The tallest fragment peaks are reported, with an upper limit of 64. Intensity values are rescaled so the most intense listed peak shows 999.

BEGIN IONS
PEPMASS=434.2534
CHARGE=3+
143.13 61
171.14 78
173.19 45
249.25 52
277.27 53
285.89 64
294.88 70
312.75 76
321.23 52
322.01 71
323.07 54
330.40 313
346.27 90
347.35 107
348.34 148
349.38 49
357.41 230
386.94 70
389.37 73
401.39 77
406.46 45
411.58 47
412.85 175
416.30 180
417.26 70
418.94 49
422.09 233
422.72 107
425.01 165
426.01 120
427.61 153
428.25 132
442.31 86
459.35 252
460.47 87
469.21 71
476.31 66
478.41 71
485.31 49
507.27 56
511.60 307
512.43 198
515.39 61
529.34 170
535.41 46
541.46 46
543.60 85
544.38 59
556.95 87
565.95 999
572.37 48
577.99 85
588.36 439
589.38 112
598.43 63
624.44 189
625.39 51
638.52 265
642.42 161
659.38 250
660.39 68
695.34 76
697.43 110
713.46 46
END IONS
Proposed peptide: AVTGLSLAEIQAK
Conf.: almost certain
Close rivals: nothing close
PTMs: none
Calculated mass: 1299.7398 Da
Error: -1.1 ppm
Explained intensity: 55%
Bond coverage: 9 of 12
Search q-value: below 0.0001
Order taken from the database: A1-V2, G4-L5, Q11-A12
Matched peaks:
346.27  y3 +QAK
459.35  y4 +I
588.36  y5 +E
659.38  y6 +A
330.40  y6++
386.94  y7++ +L
515.39  y10++ +GLS
565.95  y11++ +T
171.14  b2 +AV
442.31  b5 +TGL
529.34  b6 +S
642.42  b7 +L
713.46  b8 +A
357.41  b8++
577.99  b12++
556.95  y11-H2O++
624.44  b7-H2O
348.34  b8-H2O++
412.85  b9-H2O++
143.13  a2
428.25  prec-H2O+++
460.47  y4 iso1
589.38  y5 iso1
625.39  b7-H2O iso1
660.39  y6 iso1

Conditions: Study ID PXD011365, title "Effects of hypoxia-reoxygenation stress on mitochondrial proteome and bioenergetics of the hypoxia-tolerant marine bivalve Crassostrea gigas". The sample was sourced from Magallana gigas. Recorded for this sample: material: gill mitochondria; extract: phosphoprotein-enriched mitochondrial proteins. The peptides come from proteins digested with trypsin. The fragment scans are low resolution (about ±0.5 m/z).